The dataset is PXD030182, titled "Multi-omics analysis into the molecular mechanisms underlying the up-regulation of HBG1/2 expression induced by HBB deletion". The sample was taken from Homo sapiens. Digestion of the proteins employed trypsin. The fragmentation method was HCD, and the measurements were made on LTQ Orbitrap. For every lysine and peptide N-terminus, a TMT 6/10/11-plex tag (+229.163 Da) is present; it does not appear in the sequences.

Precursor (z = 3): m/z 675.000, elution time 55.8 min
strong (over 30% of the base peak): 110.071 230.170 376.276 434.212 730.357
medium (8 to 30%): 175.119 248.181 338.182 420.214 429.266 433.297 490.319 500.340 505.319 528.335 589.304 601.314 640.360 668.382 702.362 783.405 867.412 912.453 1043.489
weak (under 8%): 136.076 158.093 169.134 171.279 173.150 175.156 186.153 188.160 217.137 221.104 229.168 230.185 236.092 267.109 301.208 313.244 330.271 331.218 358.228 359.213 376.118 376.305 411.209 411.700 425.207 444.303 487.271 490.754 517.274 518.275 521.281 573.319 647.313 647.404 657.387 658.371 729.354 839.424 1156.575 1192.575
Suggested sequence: QENEHLMEDYEK
Probability: 99%
Not ruled out: none
Cleavages seen: 11 of 11 | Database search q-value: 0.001 | Protein's organism: Homo sapiens | Observed mass: 2021.978 Da | Cleavage: one end was not made by the enzyme
What each peak is: imm. H 110.071 | imm. Y 136.076 | whole tag 230.170 | internal EH 267.109 | b1 358.228 | internal MED 376.118 | y1 376.276 | b5-H2O++ 425.207 | b5++ 434.212 | b2 487.271 | b6++ 490.754 | y2 505.319 | a3 573.319 | b3 601.314 | y3 668.382 | a4 702.362 | b4 730.357 | y4 783.405 | a5 839.424 | b5 867.412 | y5 912.453 | y6 1043.489 | y7 1156.575